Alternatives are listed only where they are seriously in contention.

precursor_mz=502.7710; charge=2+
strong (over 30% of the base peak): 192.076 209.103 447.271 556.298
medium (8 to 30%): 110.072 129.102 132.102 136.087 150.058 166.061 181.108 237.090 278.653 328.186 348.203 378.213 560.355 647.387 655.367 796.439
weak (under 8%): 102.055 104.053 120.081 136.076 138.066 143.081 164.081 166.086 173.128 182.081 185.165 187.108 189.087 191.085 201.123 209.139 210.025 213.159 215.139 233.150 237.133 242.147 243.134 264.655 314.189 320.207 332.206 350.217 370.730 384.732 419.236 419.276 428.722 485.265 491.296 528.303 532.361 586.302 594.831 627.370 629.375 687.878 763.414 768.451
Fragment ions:
150.06  y1
237.09  y2
586.30  y5
796.44  y7
209.10  b2
419.24  b4
556.30  b5
278.65  b5^2+
655.37  b6
328.19  b6^2+
768.45  b7
384.73  b7^2+
181.11  a2
528.30  a5
627.37  a6
173.13  IS-CO internal
185.17  VI-CO internal
201.12  IS internal
209.14  HV-CO internal
213.16  VI internal
237.13  HV internal
348.20  HPL internal
350.22  LHV internal
447.27  PLHV internal
485.27  HPLH internal
560.36  PLHVI internal
647.39  PLHVIS internal
104.05  Imm-M
110.07  Imm-H
ID: AHPLHVISM
Est. probability: 0.99
Theoretical neutral mass: 1003.5273 Da; Error: +0.1 ppm; Matched intensity: 69%

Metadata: The biological source of the sample is Homo sapiens. Sample details: material: prefrontal cortex, sarkosyl-insoluble filament extract; clinical group: FTLD-TDP type C; extract: sarkosyl-insoluble, chymotrypsin digest; fraction: 1. The proteins had been digested by chymotrypsin. The fragmentation method was HCD, and the measurements were made on Q Exactive Plus.